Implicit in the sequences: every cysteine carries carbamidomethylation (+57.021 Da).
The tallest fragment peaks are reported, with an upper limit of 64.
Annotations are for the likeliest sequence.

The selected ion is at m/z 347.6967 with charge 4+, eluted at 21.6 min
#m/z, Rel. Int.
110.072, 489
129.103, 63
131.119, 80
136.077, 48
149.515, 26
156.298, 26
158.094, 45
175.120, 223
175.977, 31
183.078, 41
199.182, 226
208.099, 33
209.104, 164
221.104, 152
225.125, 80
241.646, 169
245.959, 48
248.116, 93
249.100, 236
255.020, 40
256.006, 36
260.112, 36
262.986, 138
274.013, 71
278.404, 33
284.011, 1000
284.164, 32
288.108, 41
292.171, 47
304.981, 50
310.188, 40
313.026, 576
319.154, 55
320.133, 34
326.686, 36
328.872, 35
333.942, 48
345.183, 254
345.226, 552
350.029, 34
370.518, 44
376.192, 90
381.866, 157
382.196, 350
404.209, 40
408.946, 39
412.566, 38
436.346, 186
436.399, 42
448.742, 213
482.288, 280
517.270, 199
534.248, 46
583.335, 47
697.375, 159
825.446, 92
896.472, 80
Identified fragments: [(110.072, "immonium H"), (158.094, "y1-NH3+"), (175.120, "y1+"), (199.182, "a2+"), (209.104, "internal HA"), (241.646, "y4++"), (292.171, "y5++"), (345.183, "y9+++"), (345.226, "y3+"), (448.742, "y8++"), (482.288, "y4+"), (517.270, "y9++"), (583.335, "y5+"), (697.375, "y6+"), (825.446, "y7+"), (896.472, "y8+")]
Leading candidate: LLQHAQNTHGLR - confident, 99%
Modifications: none
Theoretical neutral mass: 1386.7480 Da
Intensity explained: 43%
Cleavages seen: 8 of 11
From protein: BCL11 transcription factor A (BCL11A, Q9H165)
Residues: 185-196
Organism: Homo sapiens
Precursor neutral mass: 1386.758 Da
Order not shown by the fragments: L1-Q3, G10-L11

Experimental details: Species of origin: Homo sapiens. The fragmentation method was HCD.